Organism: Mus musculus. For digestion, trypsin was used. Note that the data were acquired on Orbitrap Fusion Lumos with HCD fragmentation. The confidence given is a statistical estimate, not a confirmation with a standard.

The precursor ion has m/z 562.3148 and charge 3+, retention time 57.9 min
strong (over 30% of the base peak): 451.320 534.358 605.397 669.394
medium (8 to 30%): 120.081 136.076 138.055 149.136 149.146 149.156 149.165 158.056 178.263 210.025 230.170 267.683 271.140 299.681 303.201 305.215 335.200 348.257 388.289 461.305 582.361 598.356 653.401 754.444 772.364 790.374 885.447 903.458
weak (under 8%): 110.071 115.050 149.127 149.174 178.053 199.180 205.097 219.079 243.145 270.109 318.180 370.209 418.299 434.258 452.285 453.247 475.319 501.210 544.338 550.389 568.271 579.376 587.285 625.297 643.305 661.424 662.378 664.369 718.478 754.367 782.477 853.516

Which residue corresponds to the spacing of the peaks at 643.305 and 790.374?
The gap is 147.069, which matches phenylalanine (F), residue mass 147.068.

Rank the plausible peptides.
IGTEGQGFLIAM[Oxidation]K[TMTpro]
Chance of being right: 99%

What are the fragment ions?
  451.320 y1
  598.356 y2
  299.681 y2(2+)
  669.394 y3
  335.200 y3(2+)
  782.477 y4
  643.305 b7
  790.374 b8
  903.458 b9
  534.358 y2-64
  267.683 y2-64(2+)
  605.397 y3-64
  303.201 y3-64(2+)
  718.478 y4-64
  568.271 b6-18
  625.297 b7-18
  772.364 b8-18
  885.447 b9-18
  318.180 int GFL
  120.081 immonium F
  305.215 whole tag

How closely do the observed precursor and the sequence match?
Expected m/z 562.3136; deviation +2.1 ppm.